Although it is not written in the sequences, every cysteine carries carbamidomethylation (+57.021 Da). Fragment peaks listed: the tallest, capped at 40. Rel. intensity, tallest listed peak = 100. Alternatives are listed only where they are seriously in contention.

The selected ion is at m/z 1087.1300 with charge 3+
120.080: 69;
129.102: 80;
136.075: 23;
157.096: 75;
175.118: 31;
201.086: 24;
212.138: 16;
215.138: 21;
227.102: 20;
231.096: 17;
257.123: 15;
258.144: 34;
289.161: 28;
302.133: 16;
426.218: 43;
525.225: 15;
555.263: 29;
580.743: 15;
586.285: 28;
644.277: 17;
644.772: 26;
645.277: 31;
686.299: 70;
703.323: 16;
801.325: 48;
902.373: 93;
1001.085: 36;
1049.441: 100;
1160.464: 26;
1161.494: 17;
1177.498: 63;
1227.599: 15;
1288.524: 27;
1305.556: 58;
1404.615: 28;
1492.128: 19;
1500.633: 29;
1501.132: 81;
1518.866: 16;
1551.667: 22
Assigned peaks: 175.118 [y1 +R] | 289.161 [y2 +N] | 426.218 [y3 +H] | 555.263 [y4 +E] | 686.299 [y5 +M] | 801.325 [y6 +D] | 902.373 [y7 +T] | 1049.441 [y8 +F] | 525.225 [y8^2] | 1177.498 [y9 +Q] | 1305.556 [y10 +Q] | 1404.615 [y11 +V] | 1160.464 [y9-NH3] | 580.743 [y9-NH3^2] | 1288.524 [y10-NH3] | 644.277 [y10-H2O^2] | 644.772 [y10-NH3^2] | 1501.132 [y25-H2O^2] | 201.086 [int EA] | 231.096 [int ET] | 257.123 [int QQ] | 302.133 [int AET] | 120.080 [imm F] | 645.277 [y10-NH3^2 M+1]
Candidate: [Acetyl]-TPGCEAEAETEAICFFVQQFTDMEHNR, strong
Molecular formula: C138H203N37O49S3
Calculated monoisotopic mass: 3258.3692 Da
Precursor error: -0.3 ppm
Cleavages seen: 11 of 26
Source protein: Fatty acid synthase (FASN, P49327)
Location: 2356-2382
Taxon: Homo sapiens
Neutral mass: 3258.368 Da
Order not fixed by the main ion series: T1-F16

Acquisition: This one is from Homo sapiens. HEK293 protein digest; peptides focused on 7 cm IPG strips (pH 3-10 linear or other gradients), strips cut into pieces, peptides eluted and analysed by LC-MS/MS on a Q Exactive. Conditions of this sample: run type: fraction series; strain: HEK293; material: cells; dose: 1 mg peptide; fraction: 01. Fragmentation used: HCD.